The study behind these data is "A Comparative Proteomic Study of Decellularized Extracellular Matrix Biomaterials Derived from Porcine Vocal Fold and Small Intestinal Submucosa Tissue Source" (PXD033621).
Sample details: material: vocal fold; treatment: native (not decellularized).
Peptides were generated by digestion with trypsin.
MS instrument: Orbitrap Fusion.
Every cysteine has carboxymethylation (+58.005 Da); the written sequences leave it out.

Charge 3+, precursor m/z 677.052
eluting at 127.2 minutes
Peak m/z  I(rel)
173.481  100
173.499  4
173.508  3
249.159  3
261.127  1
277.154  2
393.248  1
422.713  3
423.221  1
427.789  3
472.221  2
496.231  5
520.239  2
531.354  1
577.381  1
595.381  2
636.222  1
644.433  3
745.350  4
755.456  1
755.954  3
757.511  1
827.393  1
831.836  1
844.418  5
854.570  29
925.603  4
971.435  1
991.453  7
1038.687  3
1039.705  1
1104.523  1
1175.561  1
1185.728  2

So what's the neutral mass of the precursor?
Computed: 2028.134 Da. Method: (m/z − 1.00728) × 3.

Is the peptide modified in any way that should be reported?
Yes. To be listed: oxidation on M8.

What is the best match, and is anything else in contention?
IYQDPQVM(+15.99)LAPLISIALK
How sure: very strong, 99%

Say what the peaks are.
854.570,y8
991.453,b8
844.418,b7
925.603,y9
745.350,b6
249.159,a2
427.789,y8++
1038.687,y10
644.433,y6
520.239,b4
1185.728,y11
472.221,int PQVM(+15.99)
595.381,int PLISIA
277.154,b2
1104.523,b9
755.456,y14++
827.393,b7-NH3
757.511,y7
531.354,y5
1175.561,b10

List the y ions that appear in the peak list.
y5, y6, y7, y8, y9, y10, y11 and y14.

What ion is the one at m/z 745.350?
You are looking at b6 at m/z 745.350, which corresponds to the first 6 residues (IYQDPQ), charge 1+.

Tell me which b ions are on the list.
b2, b4, b6, b7, b8, b9 and b10.